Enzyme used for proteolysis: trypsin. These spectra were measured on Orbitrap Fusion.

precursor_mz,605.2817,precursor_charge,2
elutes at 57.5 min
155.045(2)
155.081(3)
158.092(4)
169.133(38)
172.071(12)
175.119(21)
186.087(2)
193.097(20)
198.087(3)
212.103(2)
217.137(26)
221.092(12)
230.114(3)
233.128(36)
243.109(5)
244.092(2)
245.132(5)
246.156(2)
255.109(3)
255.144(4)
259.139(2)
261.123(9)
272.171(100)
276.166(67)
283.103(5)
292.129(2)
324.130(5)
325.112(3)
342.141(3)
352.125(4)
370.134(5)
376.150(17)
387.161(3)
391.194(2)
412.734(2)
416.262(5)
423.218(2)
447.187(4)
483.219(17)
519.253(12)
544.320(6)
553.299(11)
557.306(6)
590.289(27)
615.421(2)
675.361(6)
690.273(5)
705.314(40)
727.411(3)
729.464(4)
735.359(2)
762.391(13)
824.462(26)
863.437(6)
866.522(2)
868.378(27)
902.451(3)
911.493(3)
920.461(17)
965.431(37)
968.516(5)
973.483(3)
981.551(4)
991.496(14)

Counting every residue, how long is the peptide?
11 residues.

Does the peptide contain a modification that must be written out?
No reportable modification.

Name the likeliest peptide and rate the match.
LMPYDAGADTR
How sure: confident

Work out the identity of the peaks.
{"y1-NH3": 158.092, "y1": 175.119, "a2": 217.137, "int. DAG": 244.092, "b2": 245.132, "y2-NH3": 259.139, "y2": 276.166, "int. PYD": 376.150, "y3": 391.194, "int. PYDA": 447.187, "y9++": 483.219, "y5": 519.253, "y6": 590.289, "y7": 705.314, "y8": 868.378, "y9": 965.431}

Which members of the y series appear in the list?
y1, y2, y3, y5, y6, y7, y8 and y9.